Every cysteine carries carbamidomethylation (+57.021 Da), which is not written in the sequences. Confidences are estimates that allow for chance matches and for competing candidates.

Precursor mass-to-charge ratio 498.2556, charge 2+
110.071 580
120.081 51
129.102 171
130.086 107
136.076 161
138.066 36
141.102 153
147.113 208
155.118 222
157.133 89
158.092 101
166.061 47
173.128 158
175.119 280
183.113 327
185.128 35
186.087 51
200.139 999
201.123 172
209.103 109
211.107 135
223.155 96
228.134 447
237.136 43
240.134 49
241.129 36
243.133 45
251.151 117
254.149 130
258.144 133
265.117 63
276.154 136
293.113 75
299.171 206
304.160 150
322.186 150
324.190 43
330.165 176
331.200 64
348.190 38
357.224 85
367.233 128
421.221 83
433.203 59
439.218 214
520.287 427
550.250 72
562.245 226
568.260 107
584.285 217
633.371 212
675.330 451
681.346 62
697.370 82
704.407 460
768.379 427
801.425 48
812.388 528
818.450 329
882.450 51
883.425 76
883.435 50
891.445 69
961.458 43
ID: NISLEYEK
Posterior probability: 99%
Calculated monoisotopic mass: 994.4971 Da; Precursor error: -0.5 ppm; Cleavages seen: 6 of 7; Measured neutral mass: 994.497 Da; Termini: one end was not made by the enzyme; Residues the ladder does not order: N1-I2
Annotation: 129.102 = y1-H2O, 130.086 = y1-NH3, 136.076 = imm. Y, 147.113 = y1, 200.139 = a2, 211.107 = b2-NH3, 228.134 = b2, 258.144 = y2-H2O, 276.154 = y2, 330.165 = int SLE, 439.218 = y3, 550.250 = y4-H2O, 568.260 = y4, 681.346 = y5, 768.379 = y6

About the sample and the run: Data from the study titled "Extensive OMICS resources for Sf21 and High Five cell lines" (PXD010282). Organisms in this study: Spodoptera frugiperda and Trichoplusia ni. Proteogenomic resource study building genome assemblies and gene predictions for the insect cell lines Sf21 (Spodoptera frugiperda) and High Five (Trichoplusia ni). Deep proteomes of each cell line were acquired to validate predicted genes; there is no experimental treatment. Digestion of the proteins employed trypsin. Processing: isotope clusters collapsed and converted to charge 1; other peaks left as measured.